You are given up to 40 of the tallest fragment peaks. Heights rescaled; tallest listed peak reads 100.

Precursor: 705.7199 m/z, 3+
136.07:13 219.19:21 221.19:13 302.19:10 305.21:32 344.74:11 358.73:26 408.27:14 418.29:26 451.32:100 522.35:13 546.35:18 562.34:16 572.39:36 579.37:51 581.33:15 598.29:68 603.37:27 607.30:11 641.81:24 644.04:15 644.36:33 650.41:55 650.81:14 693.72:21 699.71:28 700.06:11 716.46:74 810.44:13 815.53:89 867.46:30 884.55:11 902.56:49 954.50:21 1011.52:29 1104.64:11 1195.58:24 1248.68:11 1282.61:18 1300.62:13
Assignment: (itraq8)-LQGIVSW(ox)GSGC(cam)AQK(itraq8) (90%)
Elemental formula: C78[13C]14H151N25[15N]2O27S; Calculated mass: 2114.1404 Da; Error: -1.2 ppm; Protein: Serine protease 1 (PRSS1, P00760); Organism: Bos taurus; Neutral mass: 2114.138 Da; Order taken from the database: none
Peak assignments: tag ion at 305.21, b1 at 418.29, y1 at 451.32, b2 at 546.35, y2-NH3 at 562.34, y2 at 579.37, y8-H2O²⁺ at 598.29, b3 at 603.37, y8²⁺ at 607.30, y9-H2O²⁺ at 641.81, y3 at 650.41, y9²⁺ at 650.81, prec-H2O³⁺ at 699.71, b4 at 716.46, y4 at 810.44, b5 at 815.53, y5 at 867.46, b6-H2O at 884.55, b6 at 902.56, y6 at 954.50, y7 at 1011.52, b7 at 1104.64, y8-H2O at 1195.58, b9 at 1248.68, y9-H2O at 1282.61, y9 at 1300.62

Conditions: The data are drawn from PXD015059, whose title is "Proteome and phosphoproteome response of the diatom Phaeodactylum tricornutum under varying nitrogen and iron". Material from Phaeodactylum tricornutum was analysed. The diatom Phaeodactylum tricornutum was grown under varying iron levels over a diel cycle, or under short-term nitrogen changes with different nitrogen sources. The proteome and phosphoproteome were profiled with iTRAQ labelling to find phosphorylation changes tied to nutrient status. Cleaved with trypsin. Which instrument? LTQ Orbitrap Velos.